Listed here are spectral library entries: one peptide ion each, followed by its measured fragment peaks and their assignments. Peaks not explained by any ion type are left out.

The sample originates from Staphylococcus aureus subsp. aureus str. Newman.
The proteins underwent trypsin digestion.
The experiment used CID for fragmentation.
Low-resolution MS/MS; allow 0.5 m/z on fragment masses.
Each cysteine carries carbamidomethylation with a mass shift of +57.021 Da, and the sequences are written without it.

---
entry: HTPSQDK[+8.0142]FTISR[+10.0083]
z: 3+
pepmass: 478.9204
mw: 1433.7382
ions:
- [239.09, 19, "b2"]
- [385.32, 26, "y3"]
- [386.37, 8, "y3 13C"]
- [443.08, 11, "y7 2+"]
- [486.45, 31, "y4"]
- [487.34, 4, "y4 13C"]
- [533.33, 8, "b5-H2O"]
- [550.41, 8, "y9 2+"]
- [590.04, 13, "y10-H2O 2+"]
- [599.02, 100, "y10 2+"]
- [633.40, 47, "y5"]
- [634.38, 7, "y5 13C"]
- [649.52, 35, "y11 2+"]
- [784.50, 15, "b7-H2O"]
- [802.42, 4, "b7"]
Match probability: 0.99

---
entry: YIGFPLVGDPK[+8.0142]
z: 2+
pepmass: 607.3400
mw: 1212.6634
ions:
- [249.13, 23, "a2"]
- [252.24, 8, "y2"]
- [277.09, 14, "b2"]
- [334.24, 6, "b3"]
- [367.35, 3, "y3"]
- [424.30, 4, "y4"]
- [453.30, 21, "a4"]
- [481.27, 15, "b4"]
- [482.36, 3, "b4 13C"]
- [598.26, 12, "precursor-H2O 2+"]
- [733.54, 70, "y7"]
- [790.61, 5, "b7"]
- [880.62, 5, "y8"]
- [937.65, 100, "y9"]
- [962.61, 28, "b9"]
- [963.44, 3, "b9 13C"]
Match probability: 0.99